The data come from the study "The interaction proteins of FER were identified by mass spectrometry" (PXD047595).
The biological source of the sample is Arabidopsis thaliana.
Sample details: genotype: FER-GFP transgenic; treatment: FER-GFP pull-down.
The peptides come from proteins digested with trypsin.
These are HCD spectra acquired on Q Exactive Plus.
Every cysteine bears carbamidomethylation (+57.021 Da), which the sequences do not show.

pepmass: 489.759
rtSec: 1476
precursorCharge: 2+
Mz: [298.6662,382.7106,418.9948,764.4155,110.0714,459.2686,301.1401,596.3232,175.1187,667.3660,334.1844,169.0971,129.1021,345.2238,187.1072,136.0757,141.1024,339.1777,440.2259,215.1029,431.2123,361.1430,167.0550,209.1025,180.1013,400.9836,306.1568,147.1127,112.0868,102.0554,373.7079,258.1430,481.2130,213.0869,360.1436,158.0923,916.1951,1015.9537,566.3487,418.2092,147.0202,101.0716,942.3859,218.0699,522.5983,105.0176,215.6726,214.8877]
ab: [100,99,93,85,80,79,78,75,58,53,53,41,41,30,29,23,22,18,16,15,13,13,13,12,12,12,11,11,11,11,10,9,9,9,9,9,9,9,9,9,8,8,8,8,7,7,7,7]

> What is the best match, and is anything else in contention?
VDPAHNAVR, 0.99

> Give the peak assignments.
175.1187 -> y(1); 345.2238 -> y(3); 459.2686 -> y(4); 596.3232 -> y(5); 298.6662 -> y(5)++; 667.3660 -> y(6); 334.1844 -> y(6)++; 764.4155 -> y(7); 382.7106 -> y(7)++; 440.2259 -> y(8)++; 215.1029 -> b(2); 158.0923 -> y(1)-NH3; 187.1072 -> a(2); 141.1024 -> internal PA-CO; 169.0971 -> internal PA; 209.1025 -> internal AH; 213.0869 -> internal DP; 306.1568 -> internal PAH; 110.0714 -> immonium H; 112.0868 -> immonium R-NH3

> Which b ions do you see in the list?
b2.

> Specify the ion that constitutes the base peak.
The peak at m/z 298.6662 is y(5)++: the last 5 residues (HNAVR), charge 2+.

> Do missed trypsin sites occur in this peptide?
No site was missed.